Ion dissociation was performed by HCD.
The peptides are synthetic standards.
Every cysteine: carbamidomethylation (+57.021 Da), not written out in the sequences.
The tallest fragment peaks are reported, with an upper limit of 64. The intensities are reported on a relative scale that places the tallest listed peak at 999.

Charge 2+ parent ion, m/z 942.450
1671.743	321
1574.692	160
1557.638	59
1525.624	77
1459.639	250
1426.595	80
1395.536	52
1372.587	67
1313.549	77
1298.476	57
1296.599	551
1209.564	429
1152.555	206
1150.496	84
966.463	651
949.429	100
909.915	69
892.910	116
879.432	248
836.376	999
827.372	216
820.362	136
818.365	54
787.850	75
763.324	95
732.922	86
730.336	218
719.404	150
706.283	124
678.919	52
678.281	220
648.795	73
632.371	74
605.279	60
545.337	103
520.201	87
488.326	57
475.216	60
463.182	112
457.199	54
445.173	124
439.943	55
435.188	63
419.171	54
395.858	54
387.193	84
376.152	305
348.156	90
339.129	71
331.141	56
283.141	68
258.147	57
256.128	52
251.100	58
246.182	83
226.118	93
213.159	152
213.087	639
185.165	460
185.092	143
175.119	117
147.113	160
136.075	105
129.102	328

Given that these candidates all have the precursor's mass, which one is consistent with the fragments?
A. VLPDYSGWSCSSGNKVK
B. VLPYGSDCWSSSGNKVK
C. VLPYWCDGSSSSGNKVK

A, which is VLPDYSGWSCSSGNKVK.

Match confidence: firm, 99%
Fragment ions: 129.102 y1-18; 136.075 imm. Y; 147.113 y1; 185.092 int(PD-28); 185.165 a2; 213.087 int(PD); 213.159 b2; 246.182 y2; 251.100 int(YS); 331.141 int(SGW); 376.152 int(PDY); 463.182 int(PDYS); 475.216 y9-17(2+); 488.326 y4; 520.201 int(PDYSG); 545.337 y5; 605.279 y11(2+); 632.371 y6; 648.795 y12(2+); 706.283 int(PDYSGW); 719.404 y7; 730.336 y13(2+); 787.850 y14(2+); 827.372 y15-18(2+); 836.376 y15(2+); 879.432 y8; 892.910 y16(2+); 949.429 y9-17; 966.463 y9; 1152.555 y10; 1209.564 y11; 1296.599 y12; 1459.639 y13; 1557.638 y14-17; 1574.692 y14; 1671.743 y15